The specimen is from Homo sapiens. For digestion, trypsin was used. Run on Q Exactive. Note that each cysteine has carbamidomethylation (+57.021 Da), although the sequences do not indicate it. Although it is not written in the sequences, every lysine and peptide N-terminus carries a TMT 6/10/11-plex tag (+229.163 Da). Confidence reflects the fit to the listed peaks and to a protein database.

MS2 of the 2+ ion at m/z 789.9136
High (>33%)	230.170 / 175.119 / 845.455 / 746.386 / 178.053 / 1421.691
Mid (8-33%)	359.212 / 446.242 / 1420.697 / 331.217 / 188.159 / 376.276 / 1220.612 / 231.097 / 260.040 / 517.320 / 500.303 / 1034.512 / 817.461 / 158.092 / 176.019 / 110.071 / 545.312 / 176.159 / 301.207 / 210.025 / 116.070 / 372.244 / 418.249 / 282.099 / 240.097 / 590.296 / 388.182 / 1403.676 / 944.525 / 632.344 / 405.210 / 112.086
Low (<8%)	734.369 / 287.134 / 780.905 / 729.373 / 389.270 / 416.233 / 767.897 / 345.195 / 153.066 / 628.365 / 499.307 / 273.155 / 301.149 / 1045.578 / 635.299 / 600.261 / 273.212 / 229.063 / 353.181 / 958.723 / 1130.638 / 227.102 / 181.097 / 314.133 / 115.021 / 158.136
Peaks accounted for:
175.119  y1 +R
405.210  y3 +TE
635.299  y5 +TE
734.369  y6 +V
1034.512  y10
1220.612  y12 +SV
359.212  b1 +E
446.242  b2 +S
545.312  b3 +V
632.344  b4 +S
746.386  b6 +GG
845.455  b7 +V
944.525  b8 +V
1045.578  b9 +T
158.092  y1-NH3
287.134  y2-NH3
388.182  y3-NH3
331.217  a1
418.249  a2
517.320  a3
817.461  a7
780.905  p-H2O^2+
231.097  TE internal
301.149  VSGG internal
112.086  imm. R-NH3
230.170  intact tag
Best hit: ESVSGGVVTETER
Certainty: secure
Other possibilities: none in contention
Modified residues: only the fixed ones | Elemental formula: C62[13C]4H112N17[15N]O26 | Error: +1.7 ppm | Bonds covered: 10 of 12 | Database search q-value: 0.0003 | Protein match: Intermembrane lipid transfer protein VPS13B (VPS13B, Q7Z7G8) | Position in protein: 1649-1661 | Taxon: Homo sapiens | Residues whose order the peaks leave open: T11-E12